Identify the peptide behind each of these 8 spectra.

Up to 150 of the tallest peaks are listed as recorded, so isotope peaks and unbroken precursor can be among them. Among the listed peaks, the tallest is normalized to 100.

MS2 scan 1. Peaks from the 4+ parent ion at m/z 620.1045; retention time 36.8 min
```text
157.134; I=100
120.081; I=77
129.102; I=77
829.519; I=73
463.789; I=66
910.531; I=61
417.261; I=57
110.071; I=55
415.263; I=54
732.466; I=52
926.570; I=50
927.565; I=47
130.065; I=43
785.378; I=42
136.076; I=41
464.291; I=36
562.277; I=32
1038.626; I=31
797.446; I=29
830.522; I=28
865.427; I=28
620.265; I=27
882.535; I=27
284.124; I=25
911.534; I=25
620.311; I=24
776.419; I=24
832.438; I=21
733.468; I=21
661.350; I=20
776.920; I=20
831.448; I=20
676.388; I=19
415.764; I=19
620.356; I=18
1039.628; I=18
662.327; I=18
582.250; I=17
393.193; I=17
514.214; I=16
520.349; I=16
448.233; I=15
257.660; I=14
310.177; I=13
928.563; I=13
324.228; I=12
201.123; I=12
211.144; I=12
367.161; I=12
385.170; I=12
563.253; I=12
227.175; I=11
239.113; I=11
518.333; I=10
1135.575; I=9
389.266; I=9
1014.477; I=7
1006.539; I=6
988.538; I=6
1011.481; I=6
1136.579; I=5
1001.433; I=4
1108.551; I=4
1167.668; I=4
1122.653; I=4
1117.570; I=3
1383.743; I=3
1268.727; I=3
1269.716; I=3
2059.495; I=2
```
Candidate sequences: {"RLFPPWIKPADTEPPPLLVYK": "90%"}
Modified residues: none; Intensity explained: 60%; Bonds covered: 9 of 20; From protein: Pre-mRNA-processing-splicing factor 8 (PRPF8, Q6P2Q9); Residues: 934-954; Organism: Homo sapiens; Stretches of unproven order: R1-F3, P5-W6, P9-E13, P16-V19, Y20-K21
What each peak is: 310.177 = y(2) | 732.466 = y(6) | 829.519 = y(7) | 415.263 = y(7)++ | 926.570 = y(8) | 463.789 = y(8)++ | 417.261 = b(3) | 257.660 = b(4)++ | 797.446 = b(6) | 910.531 = b(7) | 1038.626 = b(8) | 776.419 = b(13)++ | 129.102 = y(1)-H2O | 389.266 = a(3) | 882.535 = a(7) | 211.144 = internal-PL | 227.175 = internal-LL | 284.124 = internal-PAD | 324.228 = internal-PLL | 385.170 = internal-PADT | 514.214 = internal-PADTE | 518.333 = internal-PPPLL | 520.349 = internal-PPLLV | 120.081 = Imm-F | 136.076 = Imm-Y | 415.764 = y(7)++ M+1 | 464.291 = y(8)++ M+1 | 733.468 = y(6) M+1 | 776.920 = b(13)++ M+1 | 830.522 = y(7) M+1 | 911.534 = b(7) M+1 | 1039.628 = b(8) M+1

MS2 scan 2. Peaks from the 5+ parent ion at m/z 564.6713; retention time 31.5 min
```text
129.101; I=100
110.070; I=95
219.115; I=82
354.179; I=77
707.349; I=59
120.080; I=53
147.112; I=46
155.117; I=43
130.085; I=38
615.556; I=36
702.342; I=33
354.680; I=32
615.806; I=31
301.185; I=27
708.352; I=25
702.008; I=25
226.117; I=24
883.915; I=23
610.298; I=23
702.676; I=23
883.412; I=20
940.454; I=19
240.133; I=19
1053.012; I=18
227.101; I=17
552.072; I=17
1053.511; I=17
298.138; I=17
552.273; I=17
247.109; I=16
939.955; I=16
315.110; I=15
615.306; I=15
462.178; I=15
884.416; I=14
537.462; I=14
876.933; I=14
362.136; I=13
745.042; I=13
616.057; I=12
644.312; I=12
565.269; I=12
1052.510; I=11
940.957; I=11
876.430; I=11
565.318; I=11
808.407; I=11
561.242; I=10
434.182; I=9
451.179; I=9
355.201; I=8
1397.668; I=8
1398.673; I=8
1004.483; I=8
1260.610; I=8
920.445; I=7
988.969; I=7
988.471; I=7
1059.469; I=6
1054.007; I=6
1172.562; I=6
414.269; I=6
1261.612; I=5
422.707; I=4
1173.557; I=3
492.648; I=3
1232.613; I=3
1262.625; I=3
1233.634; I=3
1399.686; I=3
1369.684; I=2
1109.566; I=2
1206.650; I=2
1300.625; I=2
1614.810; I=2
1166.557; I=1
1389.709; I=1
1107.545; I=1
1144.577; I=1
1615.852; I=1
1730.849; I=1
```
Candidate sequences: {"M(ox)VDPEKPQLGMIDRWYHPGC(cam)FVK": "90%"}
Modified residues: oxidation on M1 and carbamidomethylation on C20; Intensity explained: 70%; Bonds covered: 9 of 22; From protein: Poly [ADP-ribose] polymerase 1 (PARP1, P09874); Residues: 143-165; Organism: Homo sapiens; Stretches of unproven order: M1-V2, P4-K6, P7-Q8, G10-Y16, G19-V22
What each peak is: 147.112 = y(1) | 610.298 = y(5) | 707.349 = y(6) | 354.179 = y(6)++ | 422.707 = y(7)++ | 883.412 = y(14)++ | 939.955 = y(15)++ | 1052.510 = y(17)++ | 702.008 = y(17)+++ | 247.109 = b(2) | 362.136 = b(3) | 988.471 = b(16)++ | 129.101 = y(1)-H2O | 130.085 = y(1)-NH3 | 1107.545 = y(18)-H2O++ | 1172.562 = y(19)-NH3++ | 298.138 = b(3)-CH4SO | 219.115 = a(2) | 226.117 = internal-PQ | 227.101 = internal-PE | 315.110 = internal-PGC(cam) | 462.178 = internal-PGC(cam)F | 561.242 = internal-PGC(cam)FV | 110.070 = Imm-H | 120.080 = Imm-F | 354.680 = y(6)++ M+1 | 702.342 = y(17)+++ M+1 | 702.676 = y(17)+++ M+2 | 708.352 = y(6) M+1 | 883.915 = y(14)++ M+1 | 884.416 = y(14)++ M+2 | 940.454 = y(15)++ M+1 | 940.957 = y(15)++ M+2 | 988.969 = b(16)++ M+1 | 1053.012 = y(17)++ M+1 | 1053.511 = y(17)++ M+2 | 1054.007 = y(17)++ M+3

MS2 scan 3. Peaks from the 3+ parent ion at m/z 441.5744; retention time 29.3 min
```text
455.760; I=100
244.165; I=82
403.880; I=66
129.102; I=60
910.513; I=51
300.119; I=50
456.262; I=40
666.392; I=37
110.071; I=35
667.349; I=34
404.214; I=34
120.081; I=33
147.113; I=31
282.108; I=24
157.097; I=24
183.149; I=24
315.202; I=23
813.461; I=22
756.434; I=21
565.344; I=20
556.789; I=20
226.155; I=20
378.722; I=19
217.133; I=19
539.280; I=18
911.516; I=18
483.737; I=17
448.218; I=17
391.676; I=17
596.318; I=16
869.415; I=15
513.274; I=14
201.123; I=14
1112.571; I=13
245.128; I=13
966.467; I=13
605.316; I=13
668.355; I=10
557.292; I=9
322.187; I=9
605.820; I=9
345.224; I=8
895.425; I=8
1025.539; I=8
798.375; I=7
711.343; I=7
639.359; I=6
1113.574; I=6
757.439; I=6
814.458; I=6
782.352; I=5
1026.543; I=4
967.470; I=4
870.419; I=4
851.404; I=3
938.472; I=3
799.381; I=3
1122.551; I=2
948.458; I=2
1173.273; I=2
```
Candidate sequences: {"LPSDPFTHLAPK": "99%"}
Modified residues: none; Intensity explained: 78%; Bonds covered: 11 of 11; From protein: Endoribonuclease Dicer (DICER1, Q9UPY3); Residues: 641-652; Organism: Homo sapiens; Stretches of unproven order: none
What each peak is: 147.113 = y(1) | 244.165 = y(2) | 315.202 = y(3) | 565.344 = y(5) | 666.392 = y(6) | 813.461 = y(7) | 910.513 = y(8) | 455.760 = y(8)++ | 1025.539 = y(9) | 513.274 = y(9)++ | 1112.571 = y(10) | 556.789 = y(10)++ | 605.316 = y(11)++ | 403.880 = y(11)+++ | 895.425 = b(8) | 448.218 = b(8)++ | 129.102 = y(1)-H2O | 226.155 = y(2)-H2O | 183.149 = a(2) | 217.133 = internal-PF-CO | 245.128 = internal-PF | 282.108 = internal-PSD-H2O | 300.119 = internal-PSD | 322.187 = internal-HLA | 596.318 = internal-PFTHL | 110.071 = Imm-H | 120.081 = Imm-F | 404.214 = y(11)+++ M+1 | 456.262 = y(8)++ M+1 | 557.292 = y(10)++ M+1 | 605.820 = y(11)++ M+1 | 814.458 = y(7) M+1 | 911.516 = y(8) M+1 | 1026.543 = y(9) M+1 | 1113.574 = y(10) M+1

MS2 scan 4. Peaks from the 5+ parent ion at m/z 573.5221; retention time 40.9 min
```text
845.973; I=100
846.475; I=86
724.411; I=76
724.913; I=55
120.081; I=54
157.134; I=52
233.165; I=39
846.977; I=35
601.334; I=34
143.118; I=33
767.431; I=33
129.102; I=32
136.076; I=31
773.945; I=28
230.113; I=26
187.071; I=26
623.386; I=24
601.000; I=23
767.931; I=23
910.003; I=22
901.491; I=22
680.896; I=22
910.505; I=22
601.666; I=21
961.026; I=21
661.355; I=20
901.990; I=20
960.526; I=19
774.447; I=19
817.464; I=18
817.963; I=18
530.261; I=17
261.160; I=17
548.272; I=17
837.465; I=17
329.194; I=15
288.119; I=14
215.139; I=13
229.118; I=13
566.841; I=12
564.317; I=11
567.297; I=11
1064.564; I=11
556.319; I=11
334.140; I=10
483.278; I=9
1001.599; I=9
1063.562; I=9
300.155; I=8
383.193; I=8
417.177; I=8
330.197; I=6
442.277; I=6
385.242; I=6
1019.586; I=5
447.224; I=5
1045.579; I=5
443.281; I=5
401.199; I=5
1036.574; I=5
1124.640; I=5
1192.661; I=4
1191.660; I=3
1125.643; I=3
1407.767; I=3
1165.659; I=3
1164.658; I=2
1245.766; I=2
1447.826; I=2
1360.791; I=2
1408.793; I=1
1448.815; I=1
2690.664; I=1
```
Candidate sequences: {"LFGETILGLTQGSVSDLLARPKPWHK": "99%"}
Modified residues: none; Intensity explained: 71%; Bonds covered: 15 of 25; From protein: Homeobox protein cut-like 1 (CUX1, P39880); Residues: 1148-1173; Organism: Homo sapiens; Stretches of unproven order: L1-F2, G3-E4, L7-L9, A19-R20, P21-K26
What each peak is: 1019.586 = y(8) | 566.841 = y(9)++ | 1245.766 = y(10) | 623.386 = y(10)++ | 1360.791 = y(11) | 680.896 = y(11)++ | 1447.826 = y(12) | 724.411 = y(12)++ | 483.278 = y(12)+++ | 773.945 = y(13)++ | 817.464 = y(14)++ | 845.973 = y(15)++ | 564.317 = y(15)+++ | 910.003 = y(16)++ | 960.526 = y(17)++ | 261.160 = b(2) | 447.224 = b(4) | 548.272 = b(5) | 661.355 = b(6) | 1036.574 = b(20)++ | 129.102 = y(1)-H2O | 837.465 = y(15)-NH3++ | 901.491 = y(16)-NH3++ | 530.261 = b(5)-H2O | 233.165 = a(2) | 187.071 = internal-GE | 215.139 = internal-TI | 229.118 = internal-DL | 230.113 = internal-TQ | 288.119 = internal-GET | 334.140 = internal-FGE | 385.242 = internal-TILG | 120.081 = Imm-F | 724.913 = y(12)++ M+1 | 774.447 = y(13)++ M+1 | 817.963 = y(14)++ M+1 | 846.475 = y(15)++ M+1 | 846.977 = y(15)++ M+2 | 901.990 = y(16)-NH3++ M+1 | 910.505 = y(16)++ M+1 | 961.026 = y(17)++ M+1

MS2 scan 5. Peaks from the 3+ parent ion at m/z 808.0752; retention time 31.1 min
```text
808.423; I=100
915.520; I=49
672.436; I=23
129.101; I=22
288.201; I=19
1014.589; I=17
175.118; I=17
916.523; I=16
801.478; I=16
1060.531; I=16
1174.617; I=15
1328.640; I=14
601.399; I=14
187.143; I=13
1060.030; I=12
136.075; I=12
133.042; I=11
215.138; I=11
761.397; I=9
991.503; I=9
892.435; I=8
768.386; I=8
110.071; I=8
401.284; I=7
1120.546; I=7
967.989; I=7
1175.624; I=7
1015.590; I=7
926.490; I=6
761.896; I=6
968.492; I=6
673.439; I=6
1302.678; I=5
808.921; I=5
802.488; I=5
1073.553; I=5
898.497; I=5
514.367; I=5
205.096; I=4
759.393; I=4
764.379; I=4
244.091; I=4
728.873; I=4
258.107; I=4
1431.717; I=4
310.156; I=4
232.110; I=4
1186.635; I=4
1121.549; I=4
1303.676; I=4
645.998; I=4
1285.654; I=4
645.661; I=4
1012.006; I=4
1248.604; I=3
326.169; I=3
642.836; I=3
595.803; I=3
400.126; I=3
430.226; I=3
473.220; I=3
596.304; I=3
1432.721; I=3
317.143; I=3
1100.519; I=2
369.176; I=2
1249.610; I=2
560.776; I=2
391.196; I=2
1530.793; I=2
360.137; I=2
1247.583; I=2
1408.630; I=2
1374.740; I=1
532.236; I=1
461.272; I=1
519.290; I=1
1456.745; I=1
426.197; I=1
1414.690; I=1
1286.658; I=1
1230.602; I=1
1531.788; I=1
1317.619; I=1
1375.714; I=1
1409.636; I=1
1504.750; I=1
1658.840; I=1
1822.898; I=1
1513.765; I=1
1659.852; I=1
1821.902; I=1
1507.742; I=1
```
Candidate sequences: {"LTEEKYQVEQC(cam)VNEASIIIR": "99%"}
Modified residues: carbamidomethylation on C11; Intensity explained: 56%; Bonds covered: 17 of 19; From protein: Spermatid perinuclear RNA-binding protein (STRBP, Q96SI9); Residues: 132-151; Organism: Homo sapiens; Stretches of unproven order: L1-T2
What each peak is: 175.118 = y(1) | 288.201 = y(2) | 401.284 = y(3) | 514.367 = y(4) | 601.399 = y(5) | 672.436 = y(6) | 801.478 = y(7) | 915.520 = y(8) | 1014.589 = y(9) | 1174.617 = y(10) | 1302.678 = y(11) | 1431.717 = y(12) | 1530.793 = y(13) | 1658.840 = y(14) | 1821.902 = y(15) | 215.138 = b(2) | 473.220 = b(4) | 764.379 = b(6) | 892.435 = b(7) | 991.503 = b(8) | 1120.546 = b(9) | 560.776 = b(9)++ | 1248.604 = b(10) | 1408.630 = b(11) | 898.497 = y(8)-NH3 | 1285.654 = y(11)-NH3 | 642.836 = y(11)-H2O++ | 1414.690 = y(12)-NH3 | 1513.765 = y(13)-NH3 | 326.169 = b(3)-H2O | 1230.602 = b(10)-H2O | 187.143 = a(2) | 244.091 = internal-NE | 258.107 = internal-EQ | 360.137 = internal-TEE | 391.196 = internal-YQV | 519.290 = internal-KYQV | 133.042 = Imm-C(cam) | 136.075 = Imm-Y | 673.439 = y(6) M+1 | 802.488 = y(7) M+1 | 916.523 = y(8) M+1 | 1015.590 = y(9) M+1 | 1121.549 = b(9) M+1 | 1175.624 = y(10) M+1 | 1249.610 = b(10) M+1 | 1286.658 = y(11)-NH3 M+1 | 1303.676 = y(11) M+1 | 1409.636 = b(11) M+1 | 1432.721 = y(12) M+1 | 1531.788 = y(13) M+1 | 1659.852 = y(14) M+1 | 1822.898 = y(15) M+1

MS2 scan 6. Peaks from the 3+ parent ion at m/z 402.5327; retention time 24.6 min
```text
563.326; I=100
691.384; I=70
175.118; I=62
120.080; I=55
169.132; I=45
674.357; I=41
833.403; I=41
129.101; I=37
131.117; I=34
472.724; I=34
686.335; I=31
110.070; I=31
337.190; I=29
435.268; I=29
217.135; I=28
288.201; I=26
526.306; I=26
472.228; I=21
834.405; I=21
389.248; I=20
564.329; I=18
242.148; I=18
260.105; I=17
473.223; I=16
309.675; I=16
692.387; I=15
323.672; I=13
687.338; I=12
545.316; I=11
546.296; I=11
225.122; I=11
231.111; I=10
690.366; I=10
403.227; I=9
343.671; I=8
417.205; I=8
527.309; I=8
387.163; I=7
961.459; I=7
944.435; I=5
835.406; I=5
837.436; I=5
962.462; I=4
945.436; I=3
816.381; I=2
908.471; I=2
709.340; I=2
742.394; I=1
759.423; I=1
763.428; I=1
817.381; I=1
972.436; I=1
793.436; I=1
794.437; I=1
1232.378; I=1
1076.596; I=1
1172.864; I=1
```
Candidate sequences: {"IMQFC(cam)HTLR": "99%"}
Modified residues: carbamidomethylation on C5; Intensity explained: 47%; Bonds covered: 7 of 8; From protein: FH1/FH2 domain-containing protein 1 (FHOD1, Q9Y613); Residues: 973-981; Organism: Homo sapiens; Stretches of unproven order: I1-M2
What each peak is: 175.118 = y(1) | 288.201 = y(2) | 389.248 = y(3) | 526.306 = y(4) | 686.335 = y(5) | 343.671 = y(5)++ | 833.403 = y(6) | 417.205 = y(6)++ | 961.459 = y(7) | 816.381 = y(6)-NH3 | 944.435 = y(7)-NH3 | 472.228 = y(7)-H2O++ | 472.724 = y(7)-NH3++ | 217.135 = a(2) | 260.105 = internal-MQ | 110.070 = Imm-H | 120.080 = Imm-F | 473.223 = y(7)-NH3++ M+1 | 527.309 = y(4) M+1 | 687.338 = y(5) M+1 | 817.381 = y(6)-NH3 M+1 | 834.405 = y(6) M+1 | 835.406 = y(6) M+2 | 945.436 = y(7)-NH3 M+1 | 962.462 = y(7) M+1

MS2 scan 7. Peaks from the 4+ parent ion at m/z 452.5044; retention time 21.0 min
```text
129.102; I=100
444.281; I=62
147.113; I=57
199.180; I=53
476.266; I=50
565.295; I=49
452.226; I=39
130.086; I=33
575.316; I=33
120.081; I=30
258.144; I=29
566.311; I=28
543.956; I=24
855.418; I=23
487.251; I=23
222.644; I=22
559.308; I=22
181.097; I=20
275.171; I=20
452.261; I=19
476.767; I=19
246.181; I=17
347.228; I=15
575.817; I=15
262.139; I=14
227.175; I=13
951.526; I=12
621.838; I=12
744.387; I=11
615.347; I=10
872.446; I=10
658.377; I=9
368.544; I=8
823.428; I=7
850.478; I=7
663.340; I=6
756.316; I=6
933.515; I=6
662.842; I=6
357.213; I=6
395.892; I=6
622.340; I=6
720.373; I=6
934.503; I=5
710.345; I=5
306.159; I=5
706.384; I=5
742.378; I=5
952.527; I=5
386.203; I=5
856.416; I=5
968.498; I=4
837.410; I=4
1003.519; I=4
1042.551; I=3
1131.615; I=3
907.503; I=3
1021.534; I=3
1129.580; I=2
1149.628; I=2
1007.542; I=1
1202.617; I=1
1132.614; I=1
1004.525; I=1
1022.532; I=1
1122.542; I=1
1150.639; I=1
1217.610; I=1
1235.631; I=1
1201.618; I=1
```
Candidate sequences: {"KLERPPETPTVDPTVK": "99%"}
Modified residues: none; Intensity explained: 50%; Bonds covered: 8 of 15; From protein: Chromodomain-helicase-DNA-binding protein 4 (CHD4, Q14839); Residues: 696-711; Organism: Homo sapiens; Stretches of unproven order: K1-E7, P9-T10
What each peak is: 147.113 = y(1) | 246.181 = y(2) | 347.228 = y(3) | 444.281 = y(4) | 222.644 = y(4)++ | 559.308 = y(5) | 658.377 = y(6) | 850.478 = b(7) | 951.526 = b(8) | 476.266 = b(8)++ | 1149.628 = b(10) | 575.316 = b(10)++ | 129.102 = y(1)-H2O | 130.086 = y(1)-NH3 | 933.515 = b(8)-H2O | 934.503 = b(8)-NH3 | 1131.615 = b(10)-H2O | 566.311 = b(10)-H2O++ | 476.767 = b(8)++ M+1 | 575.817 = b(10)++ M+1 | 952.527 = b(8) M+1 | 1132.614 = b(10)-H2O M+1 | 1150.639 = b(10) M+1

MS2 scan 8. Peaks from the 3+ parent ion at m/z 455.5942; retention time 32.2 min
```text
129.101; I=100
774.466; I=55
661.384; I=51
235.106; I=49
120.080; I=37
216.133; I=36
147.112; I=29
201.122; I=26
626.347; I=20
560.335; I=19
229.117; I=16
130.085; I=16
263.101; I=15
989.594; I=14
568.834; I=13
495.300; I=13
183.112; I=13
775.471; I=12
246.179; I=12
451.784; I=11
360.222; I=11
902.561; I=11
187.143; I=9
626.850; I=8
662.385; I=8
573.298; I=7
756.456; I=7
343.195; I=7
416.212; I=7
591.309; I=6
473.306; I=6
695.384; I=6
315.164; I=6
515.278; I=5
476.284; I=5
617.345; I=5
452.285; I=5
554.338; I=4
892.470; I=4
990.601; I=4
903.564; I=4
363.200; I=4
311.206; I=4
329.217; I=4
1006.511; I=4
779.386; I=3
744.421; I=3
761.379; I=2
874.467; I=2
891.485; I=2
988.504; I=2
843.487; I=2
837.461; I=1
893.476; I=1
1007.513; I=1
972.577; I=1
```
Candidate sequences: {"IDFSKLTSLNVK": "99%"}
Modified residues: none; Intensity explained: 92%; Bonds covered: 11 of 11; Stretches of unproven order: none
What each peak is: 147.112 = y(1) | 246.179 = y(2) | 360.222 = y(3) | 473.306 = y(4) | 560.335 = y(5) | 661.384 = y(6) | 774.466 = y(7) | 902.561 = y(8) | 451.784 = y(8)++ | 989.594 = y(9) | 495.300 = y(9)++ | 568.834 = y(10)++ | 626.347 = y(11)++ | 229.117 = b(2) | 591.309 = b(5) | 892.470 = b(8) | 129.101 = y(1)-H2O | 130.085 = y(1)-NH3 | 343.195 = y(3)-NH3 | 756.456 = y(7)-H2O | 617.345 = y(11)-H2O++ | 573.298 = b(5)-H2O | 874.467 = b(8)-H2O | 201.122 = a(2) | 216.133 = internal-SK | 235.106 = internal-FS | 263.101 = internal-DF | 311.206 = internal-SKL-H2O | 315.164 = internal-SLN | 329.217 = internal-SKL | 363.200 = internal-FSK | 416.212 = internal-TSLN | 476.284 = internal-FSKL | 120.080 = Imm-F | 452.285 = y(8)++ M+1 | 626.850 = y(11)++ M+1 | 662.385 = y(6) M+1 | 775.471 = y(7) M+1 | 893.476 = b(8) M+1 | 903.564 = y(8) M+1 | 990.601 = y(9) M+1

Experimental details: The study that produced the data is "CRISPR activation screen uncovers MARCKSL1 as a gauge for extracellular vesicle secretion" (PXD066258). The origin of the sample is Homo sapiens. The study asks how cells balance plasma membrane budding and late endosome fusion in extracellular vesicle release, following up a CRISPRa screen that identified MARCKSL1 as a regulator of CD63 surface display. These runs are gel bands from TurboID proximity biotinylation pull-downs used to find MARCKSL1 interaction partners in human cells. The peptides come from proteins digested with trypsin. Fragmented using HCD.